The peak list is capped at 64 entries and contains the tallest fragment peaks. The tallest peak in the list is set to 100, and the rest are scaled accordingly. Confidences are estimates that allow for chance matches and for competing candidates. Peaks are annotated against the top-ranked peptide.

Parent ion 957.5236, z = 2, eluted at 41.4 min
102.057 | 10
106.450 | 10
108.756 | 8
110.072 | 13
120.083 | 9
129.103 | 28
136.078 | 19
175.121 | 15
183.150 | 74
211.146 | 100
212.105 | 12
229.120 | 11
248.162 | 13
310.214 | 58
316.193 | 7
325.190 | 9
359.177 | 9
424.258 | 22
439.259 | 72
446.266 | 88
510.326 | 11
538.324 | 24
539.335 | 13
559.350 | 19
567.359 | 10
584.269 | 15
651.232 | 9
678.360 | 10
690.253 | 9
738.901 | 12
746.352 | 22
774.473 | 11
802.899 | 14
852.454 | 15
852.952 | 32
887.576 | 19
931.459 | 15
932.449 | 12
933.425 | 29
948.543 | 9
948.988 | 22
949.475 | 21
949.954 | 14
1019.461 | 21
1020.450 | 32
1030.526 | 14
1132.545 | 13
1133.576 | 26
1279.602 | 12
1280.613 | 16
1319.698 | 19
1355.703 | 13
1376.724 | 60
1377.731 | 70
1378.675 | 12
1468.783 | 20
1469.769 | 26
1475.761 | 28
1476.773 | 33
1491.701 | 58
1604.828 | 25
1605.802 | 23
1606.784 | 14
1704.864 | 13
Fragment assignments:
211.146,b2
446.266,y4
183.150,a2
439.259,b4
1377.731,y13 isotope
1376.724,y13
310.214,b3
1476.773,y14 isotope
1475.761,y14
129.103,y1-H2O
1604.828,y15
538.324,b5
1468.783,b14
559.350,y5
1319.698,y12
887.576,y8
852.454,y16++
1355.703,b13
248.162,y2
229.120,int VE
774.473,y7
678.360,b13++
102.057,immonium E
Peptide: PLVEVGGEMDLSKLPTTK (almost certain)
PTMs: none
Calculated mass: 1913.0180 Da
Precursor mass error: +7.7 ppm
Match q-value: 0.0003

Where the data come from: Sample details: material: cells; genotype: wild type; treatment: electron donor: methanol; dose: 20 mM; medium: sulfate basal medium with cobalt and vitamin B12; time: mid-exponential phase. Proteins were proteolysed with trypsin. The measurements used Orbitrap Exploris 480 as the mass spectrometer and HCD for fragmentation.